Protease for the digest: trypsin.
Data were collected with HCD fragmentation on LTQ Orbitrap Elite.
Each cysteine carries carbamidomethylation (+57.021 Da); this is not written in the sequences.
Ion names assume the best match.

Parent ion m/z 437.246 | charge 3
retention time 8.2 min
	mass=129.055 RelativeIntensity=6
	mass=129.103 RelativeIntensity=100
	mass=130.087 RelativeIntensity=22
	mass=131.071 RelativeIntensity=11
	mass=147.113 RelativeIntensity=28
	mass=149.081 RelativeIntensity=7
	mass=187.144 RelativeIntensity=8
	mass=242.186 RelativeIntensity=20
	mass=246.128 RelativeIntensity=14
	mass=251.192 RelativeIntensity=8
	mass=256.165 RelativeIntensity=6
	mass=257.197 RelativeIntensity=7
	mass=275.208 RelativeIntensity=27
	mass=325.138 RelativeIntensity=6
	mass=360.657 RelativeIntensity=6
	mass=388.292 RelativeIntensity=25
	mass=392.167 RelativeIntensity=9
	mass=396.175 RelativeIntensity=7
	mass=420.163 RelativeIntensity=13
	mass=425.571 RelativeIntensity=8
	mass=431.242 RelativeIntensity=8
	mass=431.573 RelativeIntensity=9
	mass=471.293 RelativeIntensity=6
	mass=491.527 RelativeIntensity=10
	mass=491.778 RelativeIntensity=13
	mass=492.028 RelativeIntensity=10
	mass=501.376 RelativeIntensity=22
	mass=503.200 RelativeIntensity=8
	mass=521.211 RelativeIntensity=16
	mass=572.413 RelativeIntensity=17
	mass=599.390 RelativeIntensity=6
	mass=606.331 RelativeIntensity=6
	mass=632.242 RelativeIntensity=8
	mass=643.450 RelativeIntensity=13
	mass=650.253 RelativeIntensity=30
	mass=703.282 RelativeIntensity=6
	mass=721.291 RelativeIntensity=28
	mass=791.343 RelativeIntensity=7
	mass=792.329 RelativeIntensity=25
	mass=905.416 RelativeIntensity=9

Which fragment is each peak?
y1 +K (147.113), y2 +K (275.208), y3 +L (388.292), y4 +L (501.376), y4(2+) (251.192), y5 +A (572.413), y6 +A (643.450), y1-H2O (129.103), y1-NH3 (130.087), y2-H2O (257.197), b4-NH3 (420.163), b5-NH3 (521.211), b6-NH3 (650.253), b6-H2O(2+) (325.138), b7-NH3 (721.291), b7-H2O(2+) (360.657), b8-H2O (791.343), b8-NH3 (792.329), b8-H2O(2+) (396.175), b9-NH3 (905.416), precursor-H2O(3+) (431.242), precursor-NH3(3+) (431.573), int. LK (242.186), int. AAL (256.165)

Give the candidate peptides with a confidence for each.
QGNHTEAALLKK
Reliability: almost certain, 99%
Close rivals: none

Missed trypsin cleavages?
After K11; 1 in total.

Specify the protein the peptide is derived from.
Inositol 1,4,5-trisphosphate-gated calcium channel ITPR2 (Itpr2, Q9Z329), residues 80 to 91.